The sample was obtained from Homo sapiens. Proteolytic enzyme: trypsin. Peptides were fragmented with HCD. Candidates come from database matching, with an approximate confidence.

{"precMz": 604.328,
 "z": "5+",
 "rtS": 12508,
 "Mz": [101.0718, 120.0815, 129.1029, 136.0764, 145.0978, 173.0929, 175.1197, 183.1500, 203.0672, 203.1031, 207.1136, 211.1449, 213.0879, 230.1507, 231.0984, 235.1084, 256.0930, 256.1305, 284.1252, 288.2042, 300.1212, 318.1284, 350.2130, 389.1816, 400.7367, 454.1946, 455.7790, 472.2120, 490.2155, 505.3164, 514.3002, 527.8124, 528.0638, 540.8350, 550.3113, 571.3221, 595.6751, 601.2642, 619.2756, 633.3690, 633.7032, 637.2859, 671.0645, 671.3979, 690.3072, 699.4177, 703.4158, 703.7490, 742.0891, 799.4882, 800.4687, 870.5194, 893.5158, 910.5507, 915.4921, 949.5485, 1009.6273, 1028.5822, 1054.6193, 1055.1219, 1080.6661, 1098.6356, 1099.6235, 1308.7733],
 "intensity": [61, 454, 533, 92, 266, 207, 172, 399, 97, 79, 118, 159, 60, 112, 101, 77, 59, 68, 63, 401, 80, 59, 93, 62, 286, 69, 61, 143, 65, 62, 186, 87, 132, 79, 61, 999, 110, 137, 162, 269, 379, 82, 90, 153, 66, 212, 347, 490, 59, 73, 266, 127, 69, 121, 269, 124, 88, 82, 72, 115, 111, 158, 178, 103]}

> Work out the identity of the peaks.
120.0815 imm(F), 136.0764 imm(Y), 145.0978 a2, 173.0929 b2, 175.1197 y1, 183.1500 int PI-CO, 203.0672 int SD, 203.1031 int TE-CO, 207.1136 int SF-CO, 211.1449 int PI, 213.0879 int DP, 230.1507 int TK, 231.0984 int TE, 235.1084 int SF, 256.1305 b3-H2O, 284.1252 int GPE, 288.2042 y2, 300.1212 int SDP, 318.1284 int TES, 350.2130 y6^2+, 400.7367 y7^2+, 490.2155 b5, 514.3002 y4, 550.3113 y10^2+, 571.3221 y5, 595.6751 y16^3+, 619.2756 b6-H2O, 633.3690 y17^3+, 633.7032 y17^3+ isotope, 637.2859 b6, 671.0645 y18^3+, 671.3979 y18^3+ isotope, 690.3072 b7-H2O, 699.4177 y6, 703.4158 y19^3+, 703.7490 y19^3+ isotope, 800.4687 y7, 915.4921 y8, 949.5485 y17^2+, 1028.5822 y9, 1054.6193 y19^2+, 1055.1219 y19^2+ isotope, 1099.6235 y10

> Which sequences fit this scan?
TATESFASDPILYRPVAVALDTKGPEIR (secure, 99%)

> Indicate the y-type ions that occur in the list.
y1, y2, y4, y5, y6, y7, y8, y9, y10, y16, y17, y18 and y19.

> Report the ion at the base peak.
The ion y5 gives the peak at m/z 571.3221; it corresponds to the last 5 residues (GPEIR), charge 1+.

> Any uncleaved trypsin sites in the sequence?
1 (after K23).

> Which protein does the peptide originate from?
Pyruvate kinase PKM (PKM, P14618), residues 93 to 120.